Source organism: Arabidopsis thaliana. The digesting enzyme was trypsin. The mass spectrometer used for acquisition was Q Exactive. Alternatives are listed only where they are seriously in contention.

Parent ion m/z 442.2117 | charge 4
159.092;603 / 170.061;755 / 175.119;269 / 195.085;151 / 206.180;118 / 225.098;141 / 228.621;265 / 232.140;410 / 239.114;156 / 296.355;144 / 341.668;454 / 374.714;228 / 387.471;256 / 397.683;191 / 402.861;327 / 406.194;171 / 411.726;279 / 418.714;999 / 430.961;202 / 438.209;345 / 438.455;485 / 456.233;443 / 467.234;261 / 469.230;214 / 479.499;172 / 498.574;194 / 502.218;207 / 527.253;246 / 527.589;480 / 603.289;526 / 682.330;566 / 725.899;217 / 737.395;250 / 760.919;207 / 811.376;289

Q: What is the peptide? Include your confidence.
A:
1. WSSSIHEKEPESHGR - 99%

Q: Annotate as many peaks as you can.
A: y1 = 175.119; y2 = 232.140; y4 = 456.233; y4 2+ = 228.621; y6 = 682.330; y6 2+ = 341.668; y7 = 811.376; y7 2+ = 406.194; y10 2+ = 603.289; y12 3+ = 469.230; y14 3+ = 527.253; immonium W = 159.092

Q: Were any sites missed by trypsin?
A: It contains 1, located after K8.